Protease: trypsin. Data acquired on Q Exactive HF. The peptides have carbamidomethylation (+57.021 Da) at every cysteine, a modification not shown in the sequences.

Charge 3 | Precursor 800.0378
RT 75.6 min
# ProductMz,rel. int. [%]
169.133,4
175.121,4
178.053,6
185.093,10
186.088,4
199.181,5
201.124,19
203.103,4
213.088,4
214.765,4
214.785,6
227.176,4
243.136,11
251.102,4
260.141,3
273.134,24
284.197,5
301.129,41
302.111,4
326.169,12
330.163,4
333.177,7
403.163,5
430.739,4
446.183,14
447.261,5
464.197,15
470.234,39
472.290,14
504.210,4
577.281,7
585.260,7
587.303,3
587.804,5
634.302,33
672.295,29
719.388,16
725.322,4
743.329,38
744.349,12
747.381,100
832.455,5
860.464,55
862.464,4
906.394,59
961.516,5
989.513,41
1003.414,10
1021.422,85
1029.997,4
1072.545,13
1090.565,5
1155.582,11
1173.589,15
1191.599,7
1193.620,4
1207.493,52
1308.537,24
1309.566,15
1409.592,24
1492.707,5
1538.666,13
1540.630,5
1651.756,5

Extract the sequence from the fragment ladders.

The neutral mass calculated from the precursor m/z 800.0378 and charge 3+ is 2397.092 Da.

Take water plus a proton (19.018) as the start and read the y series from the C-terminus:
y 333.177: +314.159 = perhaps K + W (order unknown)
y 470.234: +137.057 = H
y 585.260: +115.026 = D
y 672.295: +87.035 = S
y 743.329: +71.034 = A
y 906.394: +163.065 = Y
y 1021.422: +115.028 = D
y 1207.493: +186.071 = W
y 1308.537: +101.044 = T
y 1409.592: +101.055 = T
From the final y ion to the full peptide (MH+): 988.51 = residues not identified by this step

b-ion ladder, read starting at the N-terminus, from a single proton (1.007):
b2 301.129: +300.122 = perhaps H + Y, or N + W (order unknown)
b3 464.197: +163.068 = Y
b4 577.281: +113.084 = L/I
b5 634.302: +57.021 = G
b6 747.381: +113.079 = L/I
b7 860.464: +113.083 = L/I
b8 989.513: +129.049 = E
b9 1090.565: +101.052 = T
b10 1191.599: +101.034 = T
b12 1492.707: +301.108 = perhaps D + W (order unknown)

What the steps support is (300.122 Da)YLGLLETTWDYASDH(314.159 Da); they leave the rest open. L = Leu or Ile.

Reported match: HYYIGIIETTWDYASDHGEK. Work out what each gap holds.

HY accounts for the 300.122 gap (calc. 300.122).
GEK accounts for the 314.159 gap (calc. 314.159).
The whole peptide comes to 2397.091 Da, against 2397.092 measured.

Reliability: confident, 99%
Marked peaks:
| m/z | ion |
|---|---|
| 185.093 | int. TT-H2O |
| 199.181 | int. II-CO |
| 203.103 | int. TT |
| 227.176 | int. II |
| 243.136 | int. IE |
| 273.134 | a2 |
| 284.197 | int. IGI |
| 301.129 | b2 |
| 302.111 | int. WD |
| 333.177 | y3 |
| 403.163 | int. TWD |
| 430.739 | b7++ |
| 446.183 | b3-H2O |
| 447.261 | int. YIGI |
| 464.197 | b3 |
| 470.234 | y4 |
| 504.210 | int. TTWD |
| 577.281 | b4 |
| 585.260 | y5 |
| 587.303 | b10-H2O++ |
| 587.804 | b10-H2O++ M+1 |
| 634.302 | b5 |
| 672.295 | y6 |
| 719.388 | a6 |
| 725.322 | y7-H2O |
| 743.329 | y7 |
| 747.381 | b6 |
| 860.464 | b7 |
| 906.394 | y8 |
| 961.516 | a8 |
| 989.513 | b8 |
| 1003.414 | y9-H2O |
| 1021.422 | y9 |
| 1072.545 | b9-H2O |
| 1090.565 | b9 |
| 1173.589 | b10-H2O |
| 1191.599 | b10 |
| 1207.493 | y10 |
| 1308.537 | y11 |
| 1409.592 | y12 |
| 1492.707 | b12 |